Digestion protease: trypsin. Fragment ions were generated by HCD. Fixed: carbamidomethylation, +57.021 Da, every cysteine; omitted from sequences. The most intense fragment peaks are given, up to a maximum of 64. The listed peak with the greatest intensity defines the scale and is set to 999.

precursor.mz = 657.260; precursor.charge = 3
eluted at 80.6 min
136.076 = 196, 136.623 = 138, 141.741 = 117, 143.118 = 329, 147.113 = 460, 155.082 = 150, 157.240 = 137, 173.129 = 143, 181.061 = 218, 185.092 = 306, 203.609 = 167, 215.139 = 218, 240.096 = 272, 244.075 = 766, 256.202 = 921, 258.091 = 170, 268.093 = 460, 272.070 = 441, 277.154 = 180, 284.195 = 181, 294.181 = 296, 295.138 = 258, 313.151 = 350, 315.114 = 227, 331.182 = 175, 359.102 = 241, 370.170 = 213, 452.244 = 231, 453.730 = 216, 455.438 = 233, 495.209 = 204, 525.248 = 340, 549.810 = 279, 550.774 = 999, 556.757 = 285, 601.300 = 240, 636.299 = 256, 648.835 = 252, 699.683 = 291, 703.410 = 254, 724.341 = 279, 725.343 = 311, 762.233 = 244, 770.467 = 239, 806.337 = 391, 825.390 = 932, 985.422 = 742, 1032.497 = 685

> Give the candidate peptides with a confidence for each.
* [-17.0265]-QCSPSQGPCCTAQCAFK | confident

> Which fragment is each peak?
y7 (825.390), a2 (244.075), y8 (985.422), y1 (147.113), b2 (272.070), y14^2+ (806.337), internal PSQ (313.151), y4 (525.248), y2 (294.181), y6 (724.341), internal PSQ-H2O (295.138), b3 (359.102), internal GPC (315.114), internal PSQG (370.170), y2-NH3 (277.154)

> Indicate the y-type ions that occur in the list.
y1, y2, y4, y6, y7, y8 and y14.

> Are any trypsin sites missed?
No.